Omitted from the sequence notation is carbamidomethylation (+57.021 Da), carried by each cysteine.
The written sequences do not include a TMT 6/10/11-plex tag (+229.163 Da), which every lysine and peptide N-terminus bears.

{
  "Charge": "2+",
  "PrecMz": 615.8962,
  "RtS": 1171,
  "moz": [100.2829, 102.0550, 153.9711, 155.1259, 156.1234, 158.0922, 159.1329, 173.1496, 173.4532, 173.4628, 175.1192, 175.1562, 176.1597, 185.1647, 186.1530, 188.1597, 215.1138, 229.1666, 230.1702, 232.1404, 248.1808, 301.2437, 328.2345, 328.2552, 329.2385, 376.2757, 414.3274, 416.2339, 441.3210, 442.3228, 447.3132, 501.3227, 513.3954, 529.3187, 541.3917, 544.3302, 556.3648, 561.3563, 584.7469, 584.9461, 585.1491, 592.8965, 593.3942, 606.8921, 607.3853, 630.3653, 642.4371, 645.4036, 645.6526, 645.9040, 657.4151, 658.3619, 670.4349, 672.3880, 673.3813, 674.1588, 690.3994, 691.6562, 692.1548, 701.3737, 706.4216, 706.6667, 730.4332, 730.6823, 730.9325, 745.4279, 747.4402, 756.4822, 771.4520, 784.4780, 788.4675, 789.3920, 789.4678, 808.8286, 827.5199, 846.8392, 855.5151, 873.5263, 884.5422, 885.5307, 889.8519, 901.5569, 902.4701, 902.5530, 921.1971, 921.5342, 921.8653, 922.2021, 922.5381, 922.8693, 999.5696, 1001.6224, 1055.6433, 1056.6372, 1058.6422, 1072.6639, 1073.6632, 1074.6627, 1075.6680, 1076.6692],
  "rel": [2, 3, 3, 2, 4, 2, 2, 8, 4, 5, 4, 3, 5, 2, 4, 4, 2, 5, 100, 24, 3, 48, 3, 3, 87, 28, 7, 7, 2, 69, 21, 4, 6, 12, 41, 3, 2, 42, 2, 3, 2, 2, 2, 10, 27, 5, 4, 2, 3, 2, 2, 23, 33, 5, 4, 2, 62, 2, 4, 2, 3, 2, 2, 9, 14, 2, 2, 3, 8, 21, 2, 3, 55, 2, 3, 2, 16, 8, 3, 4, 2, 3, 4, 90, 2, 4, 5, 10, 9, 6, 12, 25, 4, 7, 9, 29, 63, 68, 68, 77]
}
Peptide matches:
1) VLVENAK (high)
PTMs: only the fixed ones; Matched intensity: 55%; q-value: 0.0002; Observed mass: 1229.778 Da
Fragment ions:
- E immonium, 102.0550
- cleaved tag, 230.1702
- a1+, 301.2437
- b1+, 329.2385
- y1+, 376.2757
- a2+, 414.3274
- b2+, 442.3228
- y2+, 447.3132
- a3+, 513.3954
- b3+, 541.3917
- y3-NH3+, 544.3302
- y3+, 561.3563
- precursor-H2O++, 606.8921
- precursor-NH3++, 607.3853
- a4+, 642.4371
- b4+, 670.4349
- y4-H2O+, 672.3880
- y4+, 690.3994
- a5+, 756.4822
- y5-H2O+, 771.4520
- b5+, 784.4780
- y5+, 789.4678
- a6+, 827.5199
- b6+, 855.5151
- y6-H2O+, 884.5422
- y6-NH3+, 885.5307
- y6+, 902.5530

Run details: Organism of origin: Homo sapiens. The digest was prepared with trypsin. Spectra from Orbitrap Fusion, fragmentation method HCD.